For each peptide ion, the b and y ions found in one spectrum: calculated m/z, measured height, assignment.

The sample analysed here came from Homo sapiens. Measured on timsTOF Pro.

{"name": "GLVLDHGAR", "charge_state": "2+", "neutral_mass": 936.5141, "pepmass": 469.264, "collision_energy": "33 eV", "productMz": [440.2365, 767.4159, 555.2634, 668.3475, 246.1561], "int": [999, 349, 329, 273, 164], "assignment": ["y(4)", "y(7)", "y(5)", "y(6)", "y(2)"]}

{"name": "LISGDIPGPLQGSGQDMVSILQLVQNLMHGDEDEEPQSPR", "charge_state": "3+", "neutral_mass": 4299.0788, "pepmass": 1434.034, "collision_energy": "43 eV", "productMz": [599.3399, 486.2558, 1235.6631, 963.5510, 842.4003, 753.4141], "int": [999, 844, 618, 509, 390, 372], "assignment": ["b(6)", "b(5)", "b(13)", "b(10)", "y(7)", "b(8)"]}

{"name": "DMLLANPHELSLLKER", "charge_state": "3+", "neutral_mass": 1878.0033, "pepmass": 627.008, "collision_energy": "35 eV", "productMz": [304.1616, 703.8912, 544.2800, 360.1588, 432.2565, 668.3726, 611.3511, 760.4332, 858.5407, 562.8248, 816.9752, 658.4246, 745.4567, 987.5833, 545.3406, 1124.6422, 1221.6949, 247.0747], "int": [999, 971, 930, 812, 652, 652, 603, 583, 583, 562, 541, 506, 430, 389, 333, 312, 312, 257], "assignment": ["y(2)", "y(12)^2", "b(5)", "b(3)", "y(3)", "y(11)^2", "y(10)^2", "y(13)^2", "y(7)", "y(9)^2", "y(14)^2", "y(5)", "y(6)", "y(8)", "y(4)", "y(9)", "y(10)", "b(2)"]}

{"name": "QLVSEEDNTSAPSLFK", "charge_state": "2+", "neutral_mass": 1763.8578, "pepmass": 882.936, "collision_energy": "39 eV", "productMz": [242.1499, 686.3356, 850.4669, 494.2973, 662.3872, 1337.6219, 294.1812, 428.2504, 557.2930, 591.3501, 964.5098, 1424.6539, 1208.5793, 341.2183], "int": [999, 639, 599, 576, 551, 536, 527, 512, 496, 488, 440, 288, 176, 160], "assignment": ["b(2)", "b(6)", "y(8)", "y(4)", "y(6)", "y(12)", "y(2)", "b(4)", "b(5)", "y(5)", "y(9)", "y(13)", "y(11)", "b(3)"]}

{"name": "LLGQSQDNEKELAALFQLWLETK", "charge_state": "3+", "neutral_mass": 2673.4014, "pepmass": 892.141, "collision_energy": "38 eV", "productMz": [621.8017, 879.4570, 917.5091, 749.3808, 1064.5775, 557.2804, 1224.6239, 967.0251, 1088.5679, 742.3730, 789.4505, 713.8622, 676.3665, 1132.0839, 490.2871, 1248.6987, 1242.5961, 627.3461], "int": [999, 905, 769, 633, 589, 554, 510, 503, 489, 453, 439, 417, 410, 402, 331, 216, 201, 65], "assignment": ["b(11)^2", "b(16)^2", "y(7)", "b(14)^2", "y(8)", "b(10)^2", "y(21)^2", "y(16)^2", "y(18)^2", "b(7)", "y(6)", "b(13)^2", "y(5)", "y(19)^2", "y(4)", "y(10)", "b(11)", "b(6)"]}